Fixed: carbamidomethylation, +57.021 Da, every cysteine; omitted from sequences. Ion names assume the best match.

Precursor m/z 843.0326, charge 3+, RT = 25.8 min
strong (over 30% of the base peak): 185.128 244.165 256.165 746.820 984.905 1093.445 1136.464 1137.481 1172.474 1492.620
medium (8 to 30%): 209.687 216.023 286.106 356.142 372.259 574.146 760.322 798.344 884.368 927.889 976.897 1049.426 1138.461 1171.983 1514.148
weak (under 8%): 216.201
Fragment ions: y2 +PK 244.165 | y3 +K 372.259 | y9 1137.481 | y12 +PEE 1492.620 | y12++ 746.820 | y15++ +SST 884.368 | y16++ +S 927.889 | y17++ +N 984.905 | y18++ +E 1049.426 | y20++ +SS 1136.464 | y21++ +A 1171.983 | b2 +AL 185.128 | b3 +A 256.165 | internal PEE 356.142
Interpretation: ALASSENSSSTPEECEEMSEKPK 90%
Mods: only the fixed ones
Calculated mass: 2526.0738 Da
Mass error: +0.9 ppm
Explained intensity: 75%
Taxon: Homo sapiens
Stretches of unproven order: A1-L2, S9-T11, P12-E14, C15-E20, P22-K23

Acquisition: The sample is from Homo sapiens. Sample conditions: strain: K562; treatment: none (nuclear proteome); extract: nuclear extract, FASP digest; method: label-free, SAX fractionation; fraction: SAX pH 5. MS2 fragmentation method: HCD.